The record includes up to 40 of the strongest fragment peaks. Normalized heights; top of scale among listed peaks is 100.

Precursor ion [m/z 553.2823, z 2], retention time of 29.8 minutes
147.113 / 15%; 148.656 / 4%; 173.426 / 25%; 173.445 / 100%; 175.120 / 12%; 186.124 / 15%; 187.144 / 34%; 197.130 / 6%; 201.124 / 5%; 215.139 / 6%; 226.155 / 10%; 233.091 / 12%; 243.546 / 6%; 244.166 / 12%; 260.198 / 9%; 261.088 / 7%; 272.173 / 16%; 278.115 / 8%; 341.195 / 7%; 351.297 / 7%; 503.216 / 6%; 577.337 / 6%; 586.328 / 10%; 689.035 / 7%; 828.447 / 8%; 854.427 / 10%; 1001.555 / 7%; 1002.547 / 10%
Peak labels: y1 147.113 | y2 260.198 | y4 586.328 | y6 828.447 | b2 278.115 | b2-NH3 261.088 | b4-NH3 503.216
Candidate sequences:
  YNLEYYIK (strong, 95%)
Mods: none
Elemental formula: C54H76N10O15
Calculated mass: 1104.5492 Da
Precursor mass error: +0.8 ppm
Matched intensity: 17%
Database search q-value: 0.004
Protein match: Pyruvate carboxylase (pycA, Q18CA4)
Species: Clostridioides difficile

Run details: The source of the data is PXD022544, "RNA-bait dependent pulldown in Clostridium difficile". The sample comes from Clostridioides difficile 630. Conditions of this sample: strain: 630; material: cell lysate; extract: RNA-bait pull-down eluate (streptavidin beads). The proteins had been digested by trypsin. Peptides were fragmented with HCD and the spectra were recorded on Orbitrap Fusion.